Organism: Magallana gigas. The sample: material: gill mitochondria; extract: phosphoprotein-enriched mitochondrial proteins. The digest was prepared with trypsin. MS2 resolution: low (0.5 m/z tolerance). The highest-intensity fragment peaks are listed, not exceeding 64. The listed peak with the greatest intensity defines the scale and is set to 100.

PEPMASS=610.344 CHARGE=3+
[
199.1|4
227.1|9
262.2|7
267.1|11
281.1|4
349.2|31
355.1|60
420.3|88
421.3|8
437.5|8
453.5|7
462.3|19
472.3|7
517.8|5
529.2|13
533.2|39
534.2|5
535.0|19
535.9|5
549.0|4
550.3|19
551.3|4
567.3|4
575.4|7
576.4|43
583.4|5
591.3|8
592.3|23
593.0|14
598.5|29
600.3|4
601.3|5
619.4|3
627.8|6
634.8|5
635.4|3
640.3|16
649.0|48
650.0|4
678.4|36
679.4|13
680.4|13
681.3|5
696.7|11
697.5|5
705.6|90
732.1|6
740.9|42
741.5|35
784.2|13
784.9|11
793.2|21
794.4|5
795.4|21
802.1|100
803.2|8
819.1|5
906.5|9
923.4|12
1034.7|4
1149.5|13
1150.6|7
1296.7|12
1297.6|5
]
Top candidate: ILPLLQDIQDFLASSR, confident
PTMs: none; Calculated monoisotopic mass: 1828.0094 Da; Cleavages seen: 11 of 15; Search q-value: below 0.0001; Precursor neutral mass: 1828.010 Da
Marked peaks:
y2: 262.2
y3: 349.2
y4: 420.3
y5: 533.2
y5^2: 267.1
y6: 680.4
y7: 795.4
y8: 923.4
y8^2: 462.3
y10^2: 576.4
y11^2: 640.3
y14^2: 802.1
b2: 227.1
b4: 437.5
b5: 550.3
b6: 678.4
b8: 906.5
b9: 1034.7
b9^2: 517.8
b10: 1149.5
b10^2: 575.4
b11: 1296.7
b11^2: 649.0
b12^2: 705.6
b13^2: 740.9
b14^2: 784.2
b13-18^2: 732.1
b15-18^2: 819.1
a2: 199.1
y12^2 or b12-18^2: 696.7
y4 M+1: 421.3
y5 M+1: 534.2
b5 M+1: 551.3
b6 M+1: 679.4
y6 M+1: 681.3
b10 M+1: 1150.6
b11 M+1: 1297.6